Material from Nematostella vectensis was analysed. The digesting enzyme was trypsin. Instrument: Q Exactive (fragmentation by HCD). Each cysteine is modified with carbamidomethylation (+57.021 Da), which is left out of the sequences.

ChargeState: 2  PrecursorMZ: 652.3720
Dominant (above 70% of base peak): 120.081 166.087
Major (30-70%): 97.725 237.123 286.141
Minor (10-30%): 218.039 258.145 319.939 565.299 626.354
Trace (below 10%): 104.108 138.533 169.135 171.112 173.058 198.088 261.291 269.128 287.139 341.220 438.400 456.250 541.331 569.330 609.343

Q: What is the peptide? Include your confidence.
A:
1) DGLLGLGILGGTAF, 99%

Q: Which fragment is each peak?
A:
mz,ion
120.081,F immonium
166.087,y1
171.112,int(GL)
173.058,b2
237.123,y2
258.145,a3
286.141,b3
341.220,int(GLLG)
456.250,b5
565.299,y6
569.330,b6
626.354,b7

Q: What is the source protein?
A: Mitochondrial fission 1 protein (NEMVEDRAFT_v1g214369, A7SM21), residues 115 to 128.

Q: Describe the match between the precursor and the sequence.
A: theoretical_mz=652.3665; error=+8.5 ppm.

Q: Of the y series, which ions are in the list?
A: y1, y2 and y6.

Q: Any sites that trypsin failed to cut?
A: None.